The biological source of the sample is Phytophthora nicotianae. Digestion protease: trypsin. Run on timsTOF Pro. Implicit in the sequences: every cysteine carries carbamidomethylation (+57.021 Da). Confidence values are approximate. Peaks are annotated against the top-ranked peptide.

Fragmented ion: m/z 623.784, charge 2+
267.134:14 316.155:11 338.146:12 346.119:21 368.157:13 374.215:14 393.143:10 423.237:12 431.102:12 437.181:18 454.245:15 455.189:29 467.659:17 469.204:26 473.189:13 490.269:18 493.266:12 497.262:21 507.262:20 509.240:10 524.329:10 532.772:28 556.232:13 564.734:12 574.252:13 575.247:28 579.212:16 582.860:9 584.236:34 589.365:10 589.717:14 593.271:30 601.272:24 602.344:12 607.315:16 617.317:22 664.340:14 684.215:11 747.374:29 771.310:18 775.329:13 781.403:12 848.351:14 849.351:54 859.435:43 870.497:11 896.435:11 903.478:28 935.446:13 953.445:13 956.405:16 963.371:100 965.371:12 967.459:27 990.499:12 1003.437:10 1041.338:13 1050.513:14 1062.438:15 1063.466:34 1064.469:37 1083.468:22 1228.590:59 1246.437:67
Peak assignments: 368.157 y3 +PDH; 455.189 y4 +S; 584.236 y5 +E; 848.351 y7 +TY; 963.371 y8 +D; 1062.438 y9 +V; 437.181 y4-H2O
Peptide matches: {"ALVDTYESPDH": "confident"}
PTMs: none; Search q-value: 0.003; Precursor neutral mass: 1245.553 Da; Termini: one end was not made by the enzyme